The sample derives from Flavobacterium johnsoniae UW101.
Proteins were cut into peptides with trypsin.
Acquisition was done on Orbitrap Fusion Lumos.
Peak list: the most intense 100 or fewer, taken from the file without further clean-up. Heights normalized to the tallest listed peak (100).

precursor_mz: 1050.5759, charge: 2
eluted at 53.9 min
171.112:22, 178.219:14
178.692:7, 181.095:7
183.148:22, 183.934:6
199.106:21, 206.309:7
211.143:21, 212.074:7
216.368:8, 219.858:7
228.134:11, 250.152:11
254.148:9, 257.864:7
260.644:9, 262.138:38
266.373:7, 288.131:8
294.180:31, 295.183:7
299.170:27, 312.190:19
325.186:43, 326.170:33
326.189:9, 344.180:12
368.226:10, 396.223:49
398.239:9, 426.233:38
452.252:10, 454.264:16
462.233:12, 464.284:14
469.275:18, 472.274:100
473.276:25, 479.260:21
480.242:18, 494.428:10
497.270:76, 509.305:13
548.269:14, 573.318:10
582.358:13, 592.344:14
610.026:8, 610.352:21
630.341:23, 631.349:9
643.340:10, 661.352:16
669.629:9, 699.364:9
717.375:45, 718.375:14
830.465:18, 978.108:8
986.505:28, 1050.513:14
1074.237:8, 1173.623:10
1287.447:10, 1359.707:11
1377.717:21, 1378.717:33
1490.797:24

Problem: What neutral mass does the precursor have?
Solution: Applying (m/z − 1.00728) × 2 yields 2099.137 Da.

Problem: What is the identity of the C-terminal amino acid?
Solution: K = lysine.

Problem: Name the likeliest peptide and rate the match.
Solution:
1) TPLNAIIGFTELLSGTPLDK	near certain

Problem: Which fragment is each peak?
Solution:
  472.27 y4
  497.27 b5
  396.22 internal PLNA
  717.38 y7
  325.19 internal PLN
  426.23 b4
  262.14 y2
  1378.72 y13 isotope
  326.17 internal PLD
  294.18 b3-18
  299.17 internal LNA
  473.28 y4 isotope
  1490.80 y14
  630.34 y6
  171.11 a2
  183.15 internal PL-28
  199.11 b2
  610.35 b6
  211.14 internal PL
  479.26 b5-18
  1377.72 y13
  312.19 b3
  830.47 y8
  480.24 b5-17
  469.28 a5
  454.26 y4-18
  718.38 y7 isotope
  592.34 b6-18
  509.31 internal PLNAI
  582.36 a6
  344.18 internal TEL
  1359.71 y13-18
  228.13 internal LN
  573.32 y5
  1173.62 y11
  398.24 a4
  699.36 y7-18
  326.19 internal PLN isotope
  631.35 y6 isotope
  295.18 b3-18 isotope
  181.10 b2-18